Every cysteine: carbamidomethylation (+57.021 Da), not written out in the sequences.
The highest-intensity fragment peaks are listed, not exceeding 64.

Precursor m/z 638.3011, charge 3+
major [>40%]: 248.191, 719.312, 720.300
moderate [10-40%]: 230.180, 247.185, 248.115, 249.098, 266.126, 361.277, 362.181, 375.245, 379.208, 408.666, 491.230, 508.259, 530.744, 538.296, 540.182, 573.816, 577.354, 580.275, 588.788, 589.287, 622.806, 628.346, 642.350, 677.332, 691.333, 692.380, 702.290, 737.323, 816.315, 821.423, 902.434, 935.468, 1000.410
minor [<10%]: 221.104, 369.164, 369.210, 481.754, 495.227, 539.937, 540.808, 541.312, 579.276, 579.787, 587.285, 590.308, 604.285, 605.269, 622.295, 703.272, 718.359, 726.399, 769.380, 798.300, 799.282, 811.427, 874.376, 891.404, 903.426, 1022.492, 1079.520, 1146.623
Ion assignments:
248.19 y_2 +PK(+4.03)
361.28 y_3 +I
577.35 y_5 +TD
692.38 y_6 +D
821.42 y_7 +E
935.47 y_8 +N
1022.49 y_9 +S
1079.52 y_10 +G
588.79 y_11 2+ +P
266.13 b_2 +QH
379.21 b_3 +L
508.26 b_4 +E
622.30 b_5 +N
737.32 b_6 +D
369.16 b_6 2+
891.40 b_8 +PG
230.18 y_2-H2O
579.79 y_11-H2O 2+
580.28 y_11-NH3 2+
248.12 b_2-H2O
249.10 b_2-NH3
362.18 b_3-NH3
491.23 b_4-NH3
604.29 b_5-H2O
605.27 b_5-NH3
719.31 b_6-H2O
720.30 b_6-NH3
874.38 b_8-NH3
589.29 y_11 2+ 13C
Proposed peptide: QHLENDPGSNEDTDIPK(+4.03)
Match probability: 99%
Runners-up: none
Modifications: a SILAC label on K17; Calculated mass: 1911.8748 Da; Precursor error: +3.5 ppm; Backbone bonds with an ion: 13 of 16; Organism: Homo sapiens; Measured neutral mass: 1911.881 Da; Residues whose order the peaks leave open: Q1-H2, T13-D14, P16-K17

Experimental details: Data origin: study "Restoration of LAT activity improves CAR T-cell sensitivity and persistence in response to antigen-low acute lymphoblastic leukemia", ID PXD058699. Organism of origin: Homo sapiens. Experimental condition: strain: Jurkat (CD22BBz CAR clone) co-incubated with NALM6; material: cells; time: 15 min co-incubation; extract: phosphopeptides (TiO2 and Fe-NTA enrichment); fraction: high pH fraction 6. Digestion: trypsin. Precursors were fragmented using HCD; instrument: Q Exactive HF-X.